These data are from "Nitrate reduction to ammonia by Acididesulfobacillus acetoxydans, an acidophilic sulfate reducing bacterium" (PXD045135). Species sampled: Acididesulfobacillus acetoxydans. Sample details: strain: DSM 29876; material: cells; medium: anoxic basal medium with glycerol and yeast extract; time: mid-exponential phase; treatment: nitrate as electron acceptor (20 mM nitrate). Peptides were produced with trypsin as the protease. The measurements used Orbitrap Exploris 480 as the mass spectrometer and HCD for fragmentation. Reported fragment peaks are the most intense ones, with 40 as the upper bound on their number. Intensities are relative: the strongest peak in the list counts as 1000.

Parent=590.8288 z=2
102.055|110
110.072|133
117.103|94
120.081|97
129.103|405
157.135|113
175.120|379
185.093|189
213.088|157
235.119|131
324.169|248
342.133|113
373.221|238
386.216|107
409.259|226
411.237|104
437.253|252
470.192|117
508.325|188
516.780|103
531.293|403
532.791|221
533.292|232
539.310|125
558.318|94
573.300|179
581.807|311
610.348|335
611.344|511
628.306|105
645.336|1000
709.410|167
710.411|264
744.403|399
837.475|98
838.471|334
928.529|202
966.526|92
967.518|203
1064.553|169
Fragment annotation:
- 645.34: y6
- 531.29: y5
- 744.40: y7
- 175.12: y1
- 437.25: b4
- 324.17: b3
- 373.22: y3
- 409.26: a4
- 928.53: y9
- 1064.55: y10-NH3
- 110.07: H immonium
- 235.12: b2-H2O
- 628.31: y6-NH3
Proposed sequence: VH[Oxidation]ALVNGTPTR
Posterior probability: 0.65
Neutral mass: 1179.643 Da